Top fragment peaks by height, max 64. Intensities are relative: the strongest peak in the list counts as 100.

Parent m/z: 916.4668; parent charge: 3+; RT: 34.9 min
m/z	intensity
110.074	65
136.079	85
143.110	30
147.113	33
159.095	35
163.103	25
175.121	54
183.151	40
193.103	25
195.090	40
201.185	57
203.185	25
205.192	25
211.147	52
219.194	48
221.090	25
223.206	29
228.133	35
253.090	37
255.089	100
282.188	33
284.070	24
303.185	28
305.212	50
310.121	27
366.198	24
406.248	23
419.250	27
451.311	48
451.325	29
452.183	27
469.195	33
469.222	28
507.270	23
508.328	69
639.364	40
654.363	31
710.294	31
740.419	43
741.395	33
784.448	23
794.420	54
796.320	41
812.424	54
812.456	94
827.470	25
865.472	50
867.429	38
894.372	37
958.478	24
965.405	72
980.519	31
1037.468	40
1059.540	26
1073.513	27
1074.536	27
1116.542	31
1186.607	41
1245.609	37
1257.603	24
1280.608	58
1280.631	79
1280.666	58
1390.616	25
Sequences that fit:
  [iTRAQ8plex]-TTFSAPAGNEPLALDMSTMGK[iTRAQ8plex] (0.90)
Intensity explained: 27%
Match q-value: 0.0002
Measured neutral mass: 2746.379 Da
Order not shown by the fragments: T1-F3, P6-A7, G8-E10, P11-A13
Peak annotations: tag ion at 305.212; y1 at 451.325; y2 at 508.328; y3 at 639.364; b3 at 654.363; y4 at 740.419; b4 at 741.395; a5 at 784.448; b5-18 at 794.420; b5 at 812.456; y5 at 827.470; y6 at 958.478; b7 at 980.519; y7 at 1073.513; y8 at 1186.607; b10 at 1280.631

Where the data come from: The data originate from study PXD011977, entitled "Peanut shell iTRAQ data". Organism: Arachis hypogaea. The sample: run type: fraction series; material: shell; extract: high-pH reversed-phase peptide fraction; itraq channels: mixed treatment conditions. Enzyme: trypsin. Instrument used: TripleTOF 5600.